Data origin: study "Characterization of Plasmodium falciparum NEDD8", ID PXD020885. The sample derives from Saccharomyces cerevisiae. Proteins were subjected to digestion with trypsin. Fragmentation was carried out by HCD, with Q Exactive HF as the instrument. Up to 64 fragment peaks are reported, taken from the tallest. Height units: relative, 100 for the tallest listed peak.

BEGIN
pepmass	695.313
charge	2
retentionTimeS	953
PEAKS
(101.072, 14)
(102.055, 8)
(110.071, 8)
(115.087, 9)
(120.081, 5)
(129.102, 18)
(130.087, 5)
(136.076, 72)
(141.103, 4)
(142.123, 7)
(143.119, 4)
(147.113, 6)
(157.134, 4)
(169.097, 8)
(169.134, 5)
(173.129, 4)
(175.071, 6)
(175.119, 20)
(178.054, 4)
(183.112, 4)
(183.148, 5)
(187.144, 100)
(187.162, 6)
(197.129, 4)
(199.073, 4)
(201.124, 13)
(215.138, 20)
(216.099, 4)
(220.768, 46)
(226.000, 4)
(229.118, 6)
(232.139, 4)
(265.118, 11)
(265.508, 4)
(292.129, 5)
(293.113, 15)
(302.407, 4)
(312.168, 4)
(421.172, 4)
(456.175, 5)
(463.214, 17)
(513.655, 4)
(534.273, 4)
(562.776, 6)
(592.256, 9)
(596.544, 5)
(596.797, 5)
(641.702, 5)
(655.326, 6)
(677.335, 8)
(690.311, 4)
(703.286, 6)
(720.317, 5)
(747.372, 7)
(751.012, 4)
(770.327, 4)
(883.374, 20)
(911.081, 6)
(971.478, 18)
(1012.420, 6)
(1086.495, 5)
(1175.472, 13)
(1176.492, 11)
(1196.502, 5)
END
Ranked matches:
1. TIYEYQESNDK | 0.99
Modifications: none; Molecular formula: C60H88N14O24; Monoisotopic mass: 1388.6096 Da; Matched intensity: 54%; Backbone bonds with an ion: 7 of 10; From protein: 5'-3' exoribonuclease 1 (XRN1, P22147)
What each peak is: 147.11: y1, 463.21: y4, 592.26: y5, 720.32: y6, 883.37: y7, 1012.42: y8, 1175.47: y9, 215.14: b2, 129.10: y1-H2O, 130.09: y1-NH3, 703.29: y6-NH3, 197.13: b2-H2O, 187.14: a2, 265.12: int(YE-CO), 292.13: int(YQ), 293.11: int(YE), 421.17: int(EYQ), 456.18: int(YEY), 101.07: Q immonium, 102.06: E immonium, 136.08: Y immonium